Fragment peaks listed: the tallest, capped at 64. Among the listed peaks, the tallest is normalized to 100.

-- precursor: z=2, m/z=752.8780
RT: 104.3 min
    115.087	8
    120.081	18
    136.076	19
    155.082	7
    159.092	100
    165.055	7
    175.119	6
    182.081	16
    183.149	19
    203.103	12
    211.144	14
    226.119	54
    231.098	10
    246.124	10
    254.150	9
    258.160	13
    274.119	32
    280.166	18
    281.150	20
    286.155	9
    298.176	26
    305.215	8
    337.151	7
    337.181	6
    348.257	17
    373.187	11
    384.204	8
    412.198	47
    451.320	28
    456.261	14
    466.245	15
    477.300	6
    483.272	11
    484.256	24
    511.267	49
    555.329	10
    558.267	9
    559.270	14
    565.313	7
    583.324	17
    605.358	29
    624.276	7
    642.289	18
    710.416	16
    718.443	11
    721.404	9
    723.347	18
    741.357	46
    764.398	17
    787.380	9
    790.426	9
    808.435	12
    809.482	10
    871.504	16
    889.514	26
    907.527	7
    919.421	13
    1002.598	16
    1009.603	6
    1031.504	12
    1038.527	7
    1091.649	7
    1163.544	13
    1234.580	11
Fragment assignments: 182.08: y1; 281.15: y2; 764.40: y6; 231.10: b2; 642.29: b5; 741.36: b6; 1038.53: b9; 624.28: b5-H2O; 723.35: b6-H2O; 203.10: a2; 280.17: internal PIS-H2O; 298.18: internal PIS; 373.19: internal SWV; 412.20: internal PQW; 484.26: internal PISW; 511.27: internal PQWV; 583.32: internal PISWV; 721.40: internal PQWVPI; 136.08: imm Y; 159.09: imm W
Likeliest peptide: TEPQWVPISWVY
Chance of being right: 99%
Calculated monoisotopic mass: 1503.7398 Da | Error: +1.1 ppm | Backbone bonds with an ion: 6 of 11 | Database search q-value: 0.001 | Protein match: Protein associated with LIN7 2, MAGUK p55 family member (Pals2, B5DFE0) | Protein positions: 555-566 | Precursor neutral mass: 1503.741 Da | Order not fixed by the main ion series: T1-E2, P3-W5, P7-S9

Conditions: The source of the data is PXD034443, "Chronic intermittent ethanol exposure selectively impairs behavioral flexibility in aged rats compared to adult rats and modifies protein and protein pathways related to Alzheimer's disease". Sample source (organism): Rattus norvegicus. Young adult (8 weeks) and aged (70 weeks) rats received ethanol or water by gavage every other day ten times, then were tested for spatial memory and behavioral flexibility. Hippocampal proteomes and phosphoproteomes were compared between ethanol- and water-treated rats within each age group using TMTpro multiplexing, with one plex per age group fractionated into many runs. The protease here was trypsin. These spectra were measured on Q Exactive HF.